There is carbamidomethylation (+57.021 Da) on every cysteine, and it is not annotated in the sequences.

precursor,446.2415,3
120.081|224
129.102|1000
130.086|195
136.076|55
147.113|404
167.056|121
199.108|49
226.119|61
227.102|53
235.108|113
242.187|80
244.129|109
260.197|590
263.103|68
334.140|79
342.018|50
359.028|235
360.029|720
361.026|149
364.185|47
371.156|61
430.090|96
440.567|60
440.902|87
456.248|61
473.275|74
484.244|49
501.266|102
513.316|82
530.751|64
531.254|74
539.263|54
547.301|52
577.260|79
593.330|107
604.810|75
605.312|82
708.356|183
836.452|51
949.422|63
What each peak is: 120.081 imm. F, 129.102 y1-18, 130.086 y1-17, 147.113 y1, 226.119 b2-18, 227.102 b2-17, 235.108 internal DF-28, 242.187 y2-18, 244.129 b2, 260.197 y2, 263.103 internal DF, 334.140 internal DFA, 364.185 b7-17(2+), 371.156 b4-17, 440.567 precursor-17(3+), 440.902 precursor-17(3+) isotope, 473.275 a5, 484.244 b5-17, 501.266 b5, 530.751 b10-17(2+), 531.254 b10-17(2+) isotope, 539.263 b10(2+), 547.301 y10(2+), 593.330 y5, 604.810 y11(2+), 605.312 y11(2+) isotope, 708.356 y6, 836.452 y7
Call: KDSGIKDFADLK
P(correct): 99%
Mods: none
Explained intensity: 70%
From protein: Glutamate/aspartate periplasmic-binding protein (gltI, A0AAW9D4T4)
Neutral mass: 1335.703 Da
Order not shown by the fragments: S3-I5, F8-D10

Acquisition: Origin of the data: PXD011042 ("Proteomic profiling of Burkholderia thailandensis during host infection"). Species in the dataset: Homo sapiens and Burkholderia thailandensis. Click reaction with biotin-alkyne and streptavidin enrichment; short SDS-PAGE lane cut into 10 bands, in-gel trypsin digestion; nanoLC C18 coupled to Q Exactive, data-dependent top-15, label-free spectral counting. Conditions of this sample: extract: total lysate (input); fraction: gel band 9. Digested with trypsin. These spectra were measured on Q Exactive.